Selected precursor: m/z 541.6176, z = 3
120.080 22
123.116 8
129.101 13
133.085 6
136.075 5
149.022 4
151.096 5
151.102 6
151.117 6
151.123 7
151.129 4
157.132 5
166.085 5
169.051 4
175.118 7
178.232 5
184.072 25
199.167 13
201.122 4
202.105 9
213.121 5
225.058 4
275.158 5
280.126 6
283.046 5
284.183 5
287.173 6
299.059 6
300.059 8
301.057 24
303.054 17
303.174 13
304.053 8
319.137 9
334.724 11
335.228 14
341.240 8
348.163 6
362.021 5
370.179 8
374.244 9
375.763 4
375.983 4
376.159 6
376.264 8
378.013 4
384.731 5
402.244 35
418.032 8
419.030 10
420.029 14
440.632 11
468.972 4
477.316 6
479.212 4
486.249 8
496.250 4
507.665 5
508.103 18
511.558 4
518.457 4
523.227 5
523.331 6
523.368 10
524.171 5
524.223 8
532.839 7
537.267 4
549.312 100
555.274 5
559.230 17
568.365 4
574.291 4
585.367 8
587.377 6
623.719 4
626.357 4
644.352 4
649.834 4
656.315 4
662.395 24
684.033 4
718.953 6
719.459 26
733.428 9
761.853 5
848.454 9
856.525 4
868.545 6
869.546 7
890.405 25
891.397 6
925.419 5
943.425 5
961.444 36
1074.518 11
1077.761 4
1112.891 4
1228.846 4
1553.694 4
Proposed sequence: KDEISTTDAIFVQR
Confidence: 99%
Alternatives: -
Mods: none; Error: -0.1 ppm; Bond coverage: 8 of 13; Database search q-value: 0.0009; From protein: Plasminogen activator inhibitor 1 (SERPINE1, P05121); Residues: 111-124; Species: Homo sapiens; Order not shown by the fragments: K1-I4, S5-T7
Labelled peaks:
175.12	y1
303.17	y2
402.24	y3
549.31	y4
275.16	y4^2
662.40	y5
733.43	y6
848.45	y7
486.25	b4
890.41	b8
961.44	b9
1074.52	b10
555.27	b5-H2O
656.32	b6-H2O
943.43	b9-H2O
120.08	imm F
891.40	b8 iso1

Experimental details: Derived from Homo sapiens. The sample: material: tumor tissue; clinical group: clear cell renal cell carcinoma; extract: HLA class II peptides (Tü39 and L243 immunoprecipitation). Peptides analyzed as is, no protease digest. Spectra were acquired by HCD fragmentation; the instrument was LTQ Orbitrap.